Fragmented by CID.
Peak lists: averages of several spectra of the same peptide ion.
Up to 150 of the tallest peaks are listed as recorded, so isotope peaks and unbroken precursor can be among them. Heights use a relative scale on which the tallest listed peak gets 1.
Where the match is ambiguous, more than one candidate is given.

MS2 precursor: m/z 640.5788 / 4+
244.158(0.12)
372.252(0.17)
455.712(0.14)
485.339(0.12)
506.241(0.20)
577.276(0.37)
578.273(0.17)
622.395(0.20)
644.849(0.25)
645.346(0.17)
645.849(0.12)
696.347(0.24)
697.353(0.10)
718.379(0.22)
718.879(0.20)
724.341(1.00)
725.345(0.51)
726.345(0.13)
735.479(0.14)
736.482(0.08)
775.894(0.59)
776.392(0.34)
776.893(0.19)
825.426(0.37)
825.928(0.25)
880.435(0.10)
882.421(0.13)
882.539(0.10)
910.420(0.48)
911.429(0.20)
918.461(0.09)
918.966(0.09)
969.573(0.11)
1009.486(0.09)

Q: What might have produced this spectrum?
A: RHPDAFWVDFGDFSFLHIKPK (very high, 99%)

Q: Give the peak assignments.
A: 244.158 is y2, 372.252 is y3, 455.712 is b7 2+, 485.339 is y4, 506.241 is b4, 577.276 is b5, 578.273 is b5 13C, 622.395 is y5, 644.849 is y11 2+, 645.346 is y11 2+ 13C, 645.849 is y11 2+ 13C2, 696.347 is a6, 697.353 is a6 13C, 718.379 is y12 2+, 718.879 is y12 2+ 13C, 724.341 is b6, 725.345 is b6 13C, 726.345 is b6 13C2, 735.479 is y6, 736.482 is y6 13C, 775.894 is y13 2+, 776.392 is y13 2+ 13C, 776.893 is y13 2+ 13C2, 825.426 is y14 2+, 825.928 is y14 2+ 13C, 882.421 is a7, 882.539 is y7, 910.420 is b7, 911.429 is b7 13C, 918.461 is y15 2+, 918.966 is y15 2+ 13C, 969.573 is y8, 1009.486 is b8

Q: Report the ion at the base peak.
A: m/z 724.341 = b6; the first 6 residues (RHPDAF), charge 1+.

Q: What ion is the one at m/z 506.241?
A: Peak at m/z 506.241, assigned b4: the first 4 residues (RHPD), charge 1+.

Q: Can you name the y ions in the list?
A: y2, y3, y4, y5, y6, y7, y8, y11, y12, y13, y14 and y15.

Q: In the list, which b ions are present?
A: b4, b5, b6, b7 and b8.